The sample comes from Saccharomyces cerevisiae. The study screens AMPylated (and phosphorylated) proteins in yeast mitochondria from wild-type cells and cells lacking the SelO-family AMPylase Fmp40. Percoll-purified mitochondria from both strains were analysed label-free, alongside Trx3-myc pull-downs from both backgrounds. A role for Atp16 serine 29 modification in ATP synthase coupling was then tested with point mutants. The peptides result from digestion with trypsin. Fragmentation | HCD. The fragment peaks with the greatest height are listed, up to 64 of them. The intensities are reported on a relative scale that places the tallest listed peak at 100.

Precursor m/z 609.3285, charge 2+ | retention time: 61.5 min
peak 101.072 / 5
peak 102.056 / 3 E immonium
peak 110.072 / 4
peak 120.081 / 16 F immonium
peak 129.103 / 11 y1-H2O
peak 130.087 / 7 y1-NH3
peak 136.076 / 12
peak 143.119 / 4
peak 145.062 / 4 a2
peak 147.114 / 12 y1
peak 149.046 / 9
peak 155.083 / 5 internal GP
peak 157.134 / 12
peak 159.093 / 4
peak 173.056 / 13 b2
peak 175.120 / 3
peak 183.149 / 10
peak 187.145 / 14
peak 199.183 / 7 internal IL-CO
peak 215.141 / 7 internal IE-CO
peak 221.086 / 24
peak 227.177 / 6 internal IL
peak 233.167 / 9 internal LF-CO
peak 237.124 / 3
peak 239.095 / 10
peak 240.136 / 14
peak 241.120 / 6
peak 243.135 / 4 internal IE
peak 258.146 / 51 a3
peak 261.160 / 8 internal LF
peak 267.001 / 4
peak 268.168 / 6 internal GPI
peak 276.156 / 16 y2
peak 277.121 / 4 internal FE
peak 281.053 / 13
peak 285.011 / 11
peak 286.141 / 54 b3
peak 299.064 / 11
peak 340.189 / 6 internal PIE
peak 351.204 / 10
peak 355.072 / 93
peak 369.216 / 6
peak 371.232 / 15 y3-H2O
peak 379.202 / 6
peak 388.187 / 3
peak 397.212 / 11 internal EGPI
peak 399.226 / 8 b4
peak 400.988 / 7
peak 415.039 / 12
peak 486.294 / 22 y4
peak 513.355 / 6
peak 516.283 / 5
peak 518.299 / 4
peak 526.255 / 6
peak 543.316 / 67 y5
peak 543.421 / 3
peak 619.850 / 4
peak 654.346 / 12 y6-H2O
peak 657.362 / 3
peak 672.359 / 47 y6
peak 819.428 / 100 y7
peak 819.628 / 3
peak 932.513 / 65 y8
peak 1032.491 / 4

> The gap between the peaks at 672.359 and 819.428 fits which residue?
The gap comes to 147.069. The residue that fits is phenylalanine (F), residue mass 147.068.

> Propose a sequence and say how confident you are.
N(deam)GILFEGPIEK 0.98

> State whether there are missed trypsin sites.
None were missed.

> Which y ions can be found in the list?
y1, y2, y4, y5, y6, y7 and y8.

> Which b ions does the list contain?
b2, b3 and b4.

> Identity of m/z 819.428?
Identity of m/z 819.428: y7 - the last 7 residues (FEGPIEK), charge 1+.